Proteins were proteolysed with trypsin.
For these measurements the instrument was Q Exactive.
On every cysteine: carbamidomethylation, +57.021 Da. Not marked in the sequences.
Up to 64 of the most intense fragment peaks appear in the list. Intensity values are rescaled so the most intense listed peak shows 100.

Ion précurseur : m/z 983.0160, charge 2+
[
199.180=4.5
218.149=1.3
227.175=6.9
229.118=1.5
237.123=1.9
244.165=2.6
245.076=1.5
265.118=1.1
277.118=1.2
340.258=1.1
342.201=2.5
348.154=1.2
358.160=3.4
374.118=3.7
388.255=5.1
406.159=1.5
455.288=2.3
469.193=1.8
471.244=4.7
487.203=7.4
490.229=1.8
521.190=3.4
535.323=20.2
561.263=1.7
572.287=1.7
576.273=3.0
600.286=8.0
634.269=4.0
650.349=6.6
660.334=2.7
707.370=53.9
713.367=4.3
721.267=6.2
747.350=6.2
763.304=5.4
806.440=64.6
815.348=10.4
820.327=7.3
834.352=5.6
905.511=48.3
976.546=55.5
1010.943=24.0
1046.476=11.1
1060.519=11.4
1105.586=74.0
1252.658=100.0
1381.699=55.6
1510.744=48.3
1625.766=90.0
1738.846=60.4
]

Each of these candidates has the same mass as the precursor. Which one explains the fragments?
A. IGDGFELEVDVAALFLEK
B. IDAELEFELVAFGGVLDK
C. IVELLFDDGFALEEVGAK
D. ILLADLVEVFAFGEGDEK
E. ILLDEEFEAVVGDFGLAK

E: ILLDEEFEAVVGDFGLAK. The b and y ion matches total 1 for A, 4 for B, 4 for C, 5 for D and 19 for E.

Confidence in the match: confident
Annotation: 199.180 = a2, 218.149 = y2, 227.175 = b2, 229.118 = internal-LD, 245.076 = internal-DE, 277.118 = internal-EF, 340.258 = b3, 342.201 = internal-LLD, 348.154 = internal-FEA, 358.160 = internal-LDE, 374.118 = internal-DEE, 388.255 = y4, 406.159 = internal-EEF, 455.288 = b4, 471.244 = internal-LLDE, 487.203 = internal-LDEE, 521.190 = internal-DEEF, 535.323 = y5, 650.349 = y6, 707.370 = y7, 713.367 = b6, 806.440 = y8, 905.511 = y9, 976.546 = y10, 1060.519 = b9, 1105.586 = y11, 1252.658 = y12, 1381.699 = y13, 1510.744 = y14, 1625.766 = y15, 1738.846 = y16